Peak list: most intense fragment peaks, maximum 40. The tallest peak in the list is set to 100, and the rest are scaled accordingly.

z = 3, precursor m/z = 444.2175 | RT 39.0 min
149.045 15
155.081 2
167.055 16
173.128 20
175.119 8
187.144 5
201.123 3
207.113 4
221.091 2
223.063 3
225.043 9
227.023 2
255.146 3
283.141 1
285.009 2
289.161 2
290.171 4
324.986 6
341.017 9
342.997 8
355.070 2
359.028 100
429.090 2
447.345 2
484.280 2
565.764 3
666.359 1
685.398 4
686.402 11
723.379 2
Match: TVYASDDTRFR [90%]
Modified residues: none
Formula: C57H87N17O20
Monoisotopic mass: 1329.6313 Da
Mass error: -0.5 ppm
Explained intensity: 15%
Bonds covered: 3 of 10
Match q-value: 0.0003
Organism: Equus caballus
What each peak is: a2 = 173.128, y1 = 175.119, b2 = 201.123, y4^2 = 290.171, y9^2 = 565.764

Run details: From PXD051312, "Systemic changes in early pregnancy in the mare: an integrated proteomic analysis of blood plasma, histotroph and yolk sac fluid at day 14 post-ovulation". The biological material was derived from Equus caballus. The protein sample was treated with trypsin for digestion. How were the ions fragmented? By HCD.